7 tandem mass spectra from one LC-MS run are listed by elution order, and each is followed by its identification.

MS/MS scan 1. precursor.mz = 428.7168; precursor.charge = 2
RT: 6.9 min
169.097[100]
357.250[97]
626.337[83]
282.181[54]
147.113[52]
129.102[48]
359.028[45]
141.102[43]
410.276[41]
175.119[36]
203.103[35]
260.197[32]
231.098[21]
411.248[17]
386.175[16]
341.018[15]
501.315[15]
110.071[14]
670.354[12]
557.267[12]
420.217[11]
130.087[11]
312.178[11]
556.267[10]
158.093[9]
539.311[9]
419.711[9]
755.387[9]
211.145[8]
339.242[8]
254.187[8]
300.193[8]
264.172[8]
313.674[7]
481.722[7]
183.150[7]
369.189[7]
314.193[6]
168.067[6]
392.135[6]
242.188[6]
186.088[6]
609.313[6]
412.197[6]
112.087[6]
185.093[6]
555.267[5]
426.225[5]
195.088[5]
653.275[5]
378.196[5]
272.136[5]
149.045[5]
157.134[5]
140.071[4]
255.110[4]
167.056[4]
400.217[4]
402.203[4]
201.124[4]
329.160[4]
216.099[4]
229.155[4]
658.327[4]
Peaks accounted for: imm H at 110.071; imm R-NH3 at 112.087; y1-NH3 at 158.093; y1 at 175.119; a2 at 203.103; b2 at 231.098; y2 at 312.178; y5++ at 313.674; y6-H2O++ at 369.189; y6++ at 378.196; p-H2O++ at 419.711; y4 at 539.311; y5-NH3 at 609.313; y5 at 626.337; y6 at 755.387
Putative peptide: TESNIHR (99%)
Error: -1.0 ppm
Residues the ladder does not order: N4-I5

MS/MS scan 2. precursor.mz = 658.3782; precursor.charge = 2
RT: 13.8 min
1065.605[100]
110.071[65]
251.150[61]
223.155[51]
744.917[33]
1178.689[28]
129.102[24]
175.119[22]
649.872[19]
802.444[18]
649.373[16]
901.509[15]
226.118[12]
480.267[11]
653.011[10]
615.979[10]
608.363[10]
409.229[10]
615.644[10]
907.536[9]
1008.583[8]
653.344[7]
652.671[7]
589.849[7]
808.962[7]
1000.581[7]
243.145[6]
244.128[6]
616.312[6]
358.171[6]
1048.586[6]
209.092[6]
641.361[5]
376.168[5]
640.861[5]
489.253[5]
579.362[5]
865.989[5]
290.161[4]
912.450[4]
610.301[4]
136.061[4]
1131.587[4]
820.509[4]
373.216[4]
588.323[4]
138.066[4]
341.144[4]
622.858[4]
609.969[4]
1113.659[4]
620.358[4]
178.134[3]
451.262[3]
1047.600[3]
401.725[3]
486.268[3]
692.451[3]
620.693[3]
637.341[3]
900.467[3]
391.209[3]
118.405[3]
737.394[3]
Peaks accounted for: imm H at 110.071; y1 at 175.119; a2 at 223.155; b2 at 251.150; b3-H2O at 290.161; b4-H2O at 391.209; y4 at 579.362; y10++ at 589.849; p-H2O++ at 649.373; p-H2O++ isotope at 649.872; y5 at 692.451; b7 at 737.394; y6 at 820.509; y7 at 907.536; y8 at 1008.583; y9-H2O at 1047.600; y9-NH3 at 1048.586; y9 at 1065.605; y10 at 1178.689
Putative peptide: HLGTSQIYLKR (99%)
Error: +0.8 ppm
Residues the ladder does not order: Y8-K10
Another precursor seems to contribute: DKDKPFMLVVGHKAPHR/3 at m/z 659.03, with b2 at 244.128; y3 at 409.229; y4 at 480.267; y5 at 608.363; y7 at 802.444; y8 at 901.509; y9 at 1000.581; y10 at 1113.659

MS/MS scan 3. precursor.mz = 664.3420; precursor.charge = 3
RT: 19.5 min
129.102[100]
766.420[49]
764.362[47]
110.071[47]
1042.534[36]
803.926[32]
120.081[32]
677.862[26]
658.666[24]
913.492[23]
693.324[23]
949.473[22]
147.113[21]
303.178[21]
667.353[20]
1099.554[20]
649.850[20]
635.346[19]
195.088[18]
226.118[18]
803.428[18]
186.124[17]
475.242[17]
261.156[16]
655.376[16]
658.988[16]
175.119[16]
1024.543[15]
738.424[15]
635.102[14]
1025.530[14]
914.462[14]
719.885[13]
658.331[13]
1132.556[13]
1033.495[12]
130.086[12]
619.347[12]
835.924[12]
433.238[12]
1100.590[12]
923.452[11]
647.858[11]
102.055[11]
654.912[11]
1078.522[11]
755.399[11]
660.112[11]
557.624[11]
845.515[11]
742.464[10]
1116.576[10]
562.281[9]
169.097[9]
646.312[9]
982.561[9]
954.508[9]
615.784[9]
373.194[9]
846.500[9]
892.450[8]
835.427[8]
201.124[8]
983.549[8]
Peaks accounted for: imm E at 102.055; imm F at 120.081; y1-H2O at 129.102; y1-NH3 at 130.086; y1 at 147.113; y2 at 261.156; y4 at 433.238; y9++ at 475.242; y5 at 562.281; b12++ at 649.850; p-H2O+++ at 658.331; p-NH3+++ at 658.666; b6 at 667.353; y6 at 693.324; a7 at 738.424; y7 at 764.362; b7 at 766.420; y8 at 892.450; b8 at 913.492; y9 at 949.473; b9 at 1042.534; y10 at 1078.522; b10 at 1099.554
Putative peptide: NGERPLVFEGKAMETANK (99%)
Error: +5.0 ppm
Residues the ladder does not order: N1-L6, T15-A16

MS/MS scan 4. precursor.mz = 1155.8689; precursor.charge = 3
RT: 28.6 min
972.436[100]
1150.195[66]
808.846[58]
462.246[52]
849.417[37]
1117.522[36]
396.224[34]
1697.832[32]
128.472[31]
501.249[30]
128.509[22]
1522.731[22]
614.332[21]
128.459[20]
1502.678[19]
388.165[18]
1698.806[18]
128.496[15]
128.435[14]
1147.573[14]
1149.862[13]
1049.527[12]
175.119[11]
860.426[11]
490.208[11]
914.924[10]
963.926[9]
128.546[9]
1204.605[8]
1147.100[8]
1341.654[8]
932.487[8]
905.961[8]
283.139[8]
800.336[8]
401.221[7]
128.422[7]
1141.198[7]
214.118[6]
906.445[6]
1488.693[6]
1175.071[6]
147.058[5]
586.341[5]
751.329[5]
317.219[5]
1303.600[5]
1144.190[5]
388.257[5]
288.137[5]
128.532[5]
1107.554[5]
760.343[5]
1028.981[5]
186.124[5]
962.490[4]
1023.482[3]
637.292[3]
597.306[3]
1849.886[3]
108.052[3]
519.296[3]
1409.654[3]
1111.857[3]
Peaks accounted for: y1 at 175.119; y3 at 462.246; b4 at 490.208; b10++ at 637.292; b12++ at 751.329; b13-NH3++ at 800.336; b13++ at 808.846; y7 at 860.426; b15++ at 914.924; b16-NH3++ at 963.926; b16++ at 972.436; y8 at 1023.482; b17++ at 1028.981; y28+++ at 1117.522; p-H2O+++ at 1149.862; p-NH3+++ at 1150.195; y20++ at 1175.071; b22++ at 1303.600; y12 at 1409.654; y25++ at 1488.693; b26++ at 1502.678; y13 at 1522.731
Putative peptide: DMSRPTHYERNNDIVDLGSNQYPSVDWTR (90%)
Error: +1.3 ppm
Residues the ladder does not order: M2-R4, P5-E9, I14-V15, G18-Q21, P23-D26, W27-T28

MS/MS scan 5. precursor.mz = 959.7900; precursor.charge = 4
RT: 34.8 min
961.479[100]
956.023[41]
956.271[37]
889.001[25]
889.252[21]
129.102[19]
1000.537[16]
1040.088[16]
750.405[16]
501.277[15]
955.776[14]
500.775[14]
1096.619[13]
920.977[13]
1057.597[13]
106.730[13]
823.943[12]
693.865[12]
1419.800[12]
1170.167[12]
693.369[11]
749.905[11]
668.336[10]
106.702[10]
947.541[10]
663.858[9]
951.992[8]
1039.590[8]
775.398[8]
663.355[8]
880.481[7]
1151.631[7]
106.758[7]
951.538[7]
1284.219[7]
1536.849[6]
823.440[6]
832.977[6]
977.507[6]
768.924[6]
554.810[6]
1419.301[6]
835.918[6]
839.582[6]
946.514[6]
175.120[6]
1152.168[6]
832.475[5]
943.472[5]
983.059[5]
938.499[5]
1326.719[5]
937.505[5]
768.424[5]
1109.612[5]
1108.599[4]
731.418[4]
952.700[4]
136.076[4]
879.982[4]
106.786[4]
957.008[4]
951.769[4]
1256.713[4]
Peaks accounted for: imm Y at 136.076; y1 at 175.120; y9++ at 500.775; y9++ isotope at 501.277; b11++ at 554.810; y12++ at 663.355; y12++ isotope at 663.858; b13++ at 693.369; b13++ isotope at 693.865; b14++ at 749.905; b14++ isotope at 750.405; y14++ at 768.424; y14++ isotope at 768.924; y7 at 775.398; b15++ at 823.440; b15++ isotope at 823.943; y15++ at 832.475; y15++ isotope at 832.977; b16++ at 879.982; b16++ isotope at 880.481; b9 at 938.499; y9 at 1000.537; y19++ at 1039.590; y19++ isotope at 1040.088; b11 at 1108.599; b11 isotope at 1109.612
Putative peptide: LGDKRPAAEAVYNLFINATKKPLPVEPKEAVETAR (90%)
Error: +8.1 ppm
Residues the ladder does not order: L1-E9, A10-V11, Y12-N13, N17-K20, P22-L23, P24-E26, P27-K28, E29-A34

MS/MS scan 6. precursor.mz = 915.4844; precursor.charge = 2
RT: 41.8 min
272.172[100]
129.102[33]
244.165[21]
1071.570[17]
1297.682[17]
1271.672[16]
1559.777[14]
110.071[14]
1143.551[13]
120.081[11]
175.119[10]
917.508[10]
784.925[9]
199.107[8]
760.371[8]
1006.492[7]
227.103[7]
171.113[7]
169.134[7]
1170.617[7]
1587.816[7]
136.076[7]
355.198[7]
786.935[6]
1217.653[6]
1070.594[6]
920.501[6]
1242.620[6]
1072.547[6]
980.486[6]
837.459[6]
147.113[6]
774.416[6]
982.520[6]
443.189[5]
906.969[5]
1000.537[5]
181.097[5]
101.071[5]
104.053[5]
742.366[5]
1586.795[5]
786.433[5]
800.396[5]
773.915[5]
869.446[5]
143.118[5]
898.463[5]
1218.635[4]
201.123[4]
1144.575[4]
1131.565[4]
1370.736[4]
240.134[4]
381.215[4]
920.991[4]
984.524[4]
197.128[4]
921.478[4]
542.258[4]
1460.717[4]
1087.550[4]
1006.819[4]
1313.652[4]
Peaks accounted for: imm Q at 101.071; imm F at 120.081; y1-H2O at 129.102; y1 at 147.113; y2 at 244.165; b6 at 760.371; y13++ at 786.433; y13++ isotope at 786.935; p-NH3++ at 906.969; y9 at 1070.594; y10 at 1217.653; b13 at 1586.795
Putative peptide: (pyro)-QFPEKFAEWAKQLPK (90%)
Error: +1.7 ppm
Residues the ladder does not order: Q1-F2, P3-K5, A7-L13
Another precursor seems to contribute: FDPTVTVSFHLTVDPR/2 at m/z 915.97, with y1 at 175.119; y2 at 272.172; y7 at 837.459; y8 at 984.524; y10 at 1170.617; y11 at 1271.672; y12 at 1370.736; b14 at 1559.777

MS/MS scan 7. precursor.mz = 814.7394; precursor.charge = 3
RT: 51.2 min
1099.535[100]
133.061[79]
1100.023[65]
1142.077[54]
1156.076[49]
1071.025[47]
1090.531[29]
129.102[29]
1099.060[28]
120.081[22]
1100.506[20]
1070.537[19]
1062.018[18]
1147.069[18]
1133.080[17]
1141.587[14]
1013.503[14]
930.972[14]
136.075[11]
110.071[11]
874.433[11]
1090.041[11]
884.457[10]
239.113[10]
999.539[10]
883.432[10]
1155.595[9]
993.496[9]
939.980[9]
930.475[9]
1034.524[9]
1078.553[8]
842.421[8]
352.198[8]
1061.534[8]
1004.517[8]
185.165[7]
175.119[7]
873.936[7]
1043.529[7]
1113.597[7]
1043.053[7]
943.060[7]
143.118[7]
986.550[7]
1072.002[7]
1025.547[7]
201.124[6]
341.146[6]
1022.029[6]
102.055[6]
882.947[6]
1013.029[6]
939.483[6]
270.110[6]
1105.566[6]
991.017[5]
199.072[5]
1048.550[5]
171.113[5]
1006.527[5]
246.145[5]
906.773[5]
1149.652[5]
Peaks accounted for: a1 at 102.055; imm F at 120.081; y1 at 133.061; b2-H2O at 199.072; y2 at 246.145; b3-H2O at 270.110; b4-H2O at 341.146; b15-H2O++ at 873.936; b15-NH3++ at 874.433; b15++ at 882.947; b16-H2O++ at 930.475; b16-NH3++ at 930.972; b16++ at 939.483; b16++ isotope at 939.980; b17-NH3++ at 1004.517; b17++ at 1013.029; b18-H2O++ at 1061.534; b18-NH3++ at 1062.018; b18++ at 1070.537; b19-H2O++ at 1090.041; b19-NH3++ at 1090.531; b19++ at 1099.060; y19++ at 1113.597; b20-NH3++ at 1147.069; b20++ at 1155.595
Putative peptide: ESAAVELARFFREEELFDGLN (90%)
Error: +4.1 ppm
Residues the ladder does not order: E1-S2, A3-E15

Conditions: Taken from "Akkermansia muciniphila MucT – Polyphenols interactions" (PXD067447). Material from Akkermansia muciniphila ATCC BAA-835 was analysed. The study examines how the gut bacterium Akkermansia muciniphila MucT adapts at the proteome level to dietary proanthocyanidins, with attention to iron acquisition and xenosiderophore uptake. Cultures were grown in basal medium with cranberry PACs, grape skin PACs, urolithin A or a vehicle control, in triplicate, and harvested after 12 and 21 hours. Conditions of this sample: strain: MucT (ATCC BAA-835); material: cells; medium: basal medium; treatment: vehicle control; time: 21 h. The digesting enzyme was trypsin. Fragment spectra were generated by HCD and measured on Orbitrap Exploris 480.